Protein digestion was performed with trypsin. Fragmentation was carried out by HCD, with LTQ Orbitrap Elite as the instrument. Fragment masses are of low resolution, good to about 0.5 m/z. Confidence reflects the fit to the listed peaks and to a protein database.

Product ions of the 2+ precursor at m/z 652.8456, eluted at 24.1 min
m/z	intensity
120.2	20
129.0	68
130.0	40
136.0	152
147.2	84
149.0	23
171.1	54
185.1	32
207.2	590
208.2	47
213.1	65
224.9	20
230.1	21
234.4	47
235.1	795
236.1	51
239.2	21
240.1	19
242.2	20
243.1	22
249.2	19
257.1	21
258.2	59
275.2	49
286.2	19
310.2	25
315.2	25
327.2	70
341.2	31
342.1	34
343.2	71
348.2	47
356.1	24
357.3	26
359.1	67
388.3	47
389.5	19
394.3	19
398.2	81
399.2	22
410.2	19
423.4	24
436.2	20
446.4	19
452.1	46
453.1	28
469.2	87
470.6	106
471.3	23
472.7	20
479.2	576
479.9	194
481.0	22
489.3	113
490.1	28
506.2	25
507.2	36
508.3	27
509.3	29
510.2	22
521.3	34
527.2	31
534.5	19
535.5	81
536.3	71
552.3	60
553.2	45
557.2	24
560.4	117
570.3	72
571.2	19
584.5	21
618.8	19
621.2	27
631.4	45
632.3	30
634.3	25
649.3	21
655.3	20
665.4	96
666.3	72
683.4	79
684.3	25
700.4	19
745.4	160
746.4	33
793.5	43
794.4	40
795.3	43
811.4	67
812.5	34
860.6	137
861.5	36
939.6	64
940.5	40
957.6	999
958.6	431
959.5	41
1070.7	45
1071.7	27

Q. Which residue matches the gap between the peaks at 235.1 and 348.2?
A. The step is 113.1; leucine or isoleucine (L/I) has residue mass 113.1 and matches it.

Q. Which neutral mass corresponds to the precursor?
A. The calculation (m/z − 1.00728) × 2 returns 1303.677 Da.

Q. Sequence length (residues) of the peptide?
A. Residues: 12.

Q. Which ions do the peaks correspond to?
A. 147.2 (y1); 275.2 (y2); 388.3 (y3); 489.3 (y4); 631.4 (y6); 860.6 (y8); 957.6 (y9); 479.2 (y9^2); 1070.7 (y10); 235.1 (b2); 348.2 (b3); 258.2 (y2-NH3); 471.3 (y4-H2O); 939.6 (y9-H2O); 207.2 (a2); 560.4 (y5 or b5); 745.4 (y7 or b7); 136.0 (imm(Y)); 490.1 (y4+i); 861.5 (y8+i); 958.6 (y9+i); 1071.7 (y10+i)

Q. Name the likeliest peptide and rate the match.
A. AYIPDNAATLQK
Posterior probability: 99%
Other possibilities: nothing close

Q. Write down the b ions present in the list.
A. b2 and b3.

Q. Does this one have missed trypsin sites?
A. It has none.

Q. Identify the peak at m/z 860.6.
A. It is y8 at m/z 860.6: the last 8 residues (DNAATLQK), charge 1+.